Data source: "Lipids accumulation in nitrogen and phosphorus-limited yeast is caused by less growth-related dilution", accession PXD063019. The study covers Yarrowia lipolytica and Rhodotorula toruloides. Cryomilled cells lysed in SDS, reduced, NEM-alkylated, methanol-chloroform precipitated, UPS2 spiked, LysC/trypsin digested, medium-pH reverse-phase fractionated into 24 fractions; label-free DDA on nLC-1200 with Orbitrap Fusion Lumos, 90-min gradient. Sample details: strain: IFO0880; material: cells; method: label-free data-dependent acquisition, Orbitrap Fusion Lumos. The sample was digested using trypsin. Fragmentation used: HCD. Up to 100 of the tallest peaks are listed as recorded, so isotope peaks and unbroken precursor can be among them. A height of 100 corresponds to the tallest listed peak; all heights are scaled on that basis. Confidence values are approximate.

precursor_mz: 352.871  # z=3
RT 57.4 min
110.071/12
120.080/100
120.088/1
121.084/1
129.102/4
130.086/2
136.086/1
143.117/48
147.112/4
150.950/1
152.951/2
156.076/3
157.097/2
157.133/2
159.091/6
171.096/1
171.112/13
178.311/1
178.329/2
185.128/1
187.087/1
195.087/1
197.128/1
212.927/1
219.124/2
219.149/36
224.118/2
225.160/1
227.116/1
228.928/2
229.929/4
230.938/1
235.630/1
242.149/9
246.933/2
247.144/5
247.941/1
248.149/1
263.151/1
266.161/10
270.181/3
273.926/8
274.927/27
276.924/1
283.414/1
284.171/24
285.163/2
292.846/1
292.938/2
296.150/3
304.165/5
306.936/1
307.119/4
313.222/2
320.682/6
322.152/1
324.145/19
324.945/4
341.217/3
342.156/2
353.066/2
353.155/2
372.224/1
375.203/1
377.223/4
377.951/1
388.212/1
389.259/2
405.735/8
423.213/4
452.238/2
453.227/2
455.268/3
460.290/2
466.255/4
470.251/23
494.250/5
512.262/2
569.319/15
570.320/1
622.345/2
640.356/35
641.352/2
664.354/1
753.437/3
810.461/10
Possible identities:
#1 FVGLAVWHK: 0.99
Modifications: none
Cleavages seen: 8 of 8
Observed mass: 1055.591 Da
Order not fixed by the main ion series: none
Labelled peaks:
110.071 → imm H
120.080 → imm F
121.084 → imm F 13C
129.102 → y(1)-H2O
130.086 → y(1)-NH3
143.117 → int. GL-CO
147.112 → y(1)
157.097 → int. VG
157.133 → int. LA-CO
159.091 → imm W
171.112 → int. GL
185.128 → int. LA
219.149 → a(2)
227.116 → y(3)-NH3++
235.630 → y(3)++
242.149 → int. GLA
247.144 → b(2)
248.149 → b(2) 13C
266.161 → y(2)-H2O
270.181 → int. VGL
284.171 → y(2)
285.163 → y(4)++
296.150 → int. WH-CO
304.165 → b(3)
320.682 → y(5)++
324.145 → int. WH
341.217 → int. VGLA
377.223 → y(6)++
405.735 → y(7)++
423.213 → int. VWH
452.238 → y(3)-H2O
453.227 → y(3)-NH3
455.268 → y(8)++
470.251 → y(3)
494.250 → int. AVWH
569.319 → y(4)
570.320 → y(4) 13C
640.356 → y(5)
753.437 → y(6)
810.461 → y(7)